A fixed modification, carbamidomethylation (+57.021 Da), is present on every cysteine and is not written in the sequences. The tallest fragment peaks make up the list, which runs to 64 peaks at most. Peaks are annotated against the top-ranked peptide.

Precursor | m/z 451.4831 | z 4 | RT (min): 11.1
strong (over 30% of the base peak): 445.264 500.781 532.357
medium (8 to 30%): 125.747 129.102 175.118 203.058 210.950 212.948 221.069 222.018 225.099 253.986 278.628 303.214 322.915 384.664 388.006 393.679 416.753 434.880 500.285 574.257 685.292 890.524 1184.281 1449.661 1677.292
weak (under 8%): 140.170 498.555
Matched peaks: 175.118 [y1], 303.214 [y2], 532.357 [y4], 416.753 [y8++], 445.264 [y9++], 685.292 [b7], 500.285 [y10-H2O++], 500.781 [y10-NH3++], 384.664 [b8-H2O++], 225.099 [int(SH)]
Candidates, best first:
1) ASSHSSQTQGGGSVTKKR	90%
Modifications: none; Formula: C71H123N27O28; Cleavages seen: 6 of 17; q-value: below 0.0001; From protein: Prelamin-A/C (LMNA, P02545); Neutral mass: 1801.903 Da; Order not shown by the fragments: A1-Q7, T8-Q9, G11-V14, T15-K16

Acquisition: The study's record names Homo sapiens and Mus musculus. Digestion was done with trypsin. Spectra were acquired on Q Exactive.